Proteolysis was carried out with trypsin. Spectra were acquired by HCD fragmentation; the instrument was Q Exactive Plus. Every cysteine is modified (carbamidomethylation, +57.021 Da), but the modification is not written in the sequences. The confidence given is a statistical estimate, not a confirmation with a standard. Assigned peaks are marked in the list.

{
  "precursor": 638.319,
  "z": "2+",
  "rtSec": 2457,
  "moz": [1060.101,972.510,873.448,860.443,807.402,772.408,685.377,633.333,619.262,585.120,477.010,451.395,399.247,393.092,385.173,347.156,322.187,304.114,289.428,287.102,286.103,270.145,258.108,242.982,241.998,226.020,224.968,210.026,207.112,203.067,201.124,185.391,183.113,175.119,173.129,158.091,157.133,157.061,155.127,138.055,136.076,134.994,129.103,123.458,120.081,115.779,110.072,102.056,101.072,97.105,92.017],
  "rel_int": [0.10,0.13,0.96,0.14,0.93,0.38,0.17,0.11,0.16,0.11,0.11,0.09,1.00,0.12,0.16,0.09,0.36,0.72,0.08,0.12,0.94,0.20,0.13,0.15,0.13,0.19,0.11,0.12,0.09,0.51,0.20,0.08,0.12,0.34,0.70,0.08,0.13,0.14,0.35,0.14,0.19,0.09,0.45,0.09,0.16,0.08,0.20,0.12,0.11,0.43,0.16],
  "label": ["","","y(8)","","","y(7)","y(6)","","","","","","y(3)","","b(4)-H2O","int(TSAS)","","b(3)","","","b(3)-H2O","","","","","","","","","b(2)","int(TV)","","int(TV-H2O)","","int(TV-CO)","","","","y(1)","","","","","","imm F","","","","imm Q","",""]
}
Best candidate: SDTVTSASQPFK(+8)
How sure: almost certain
PTMs: a heavy SILAC label on K12 | Explained intensity: 51% | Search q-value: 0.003 | Neutral mass: 1274.623 Da | Order taken from the database: S1-D2, A7-Q9, P10-F11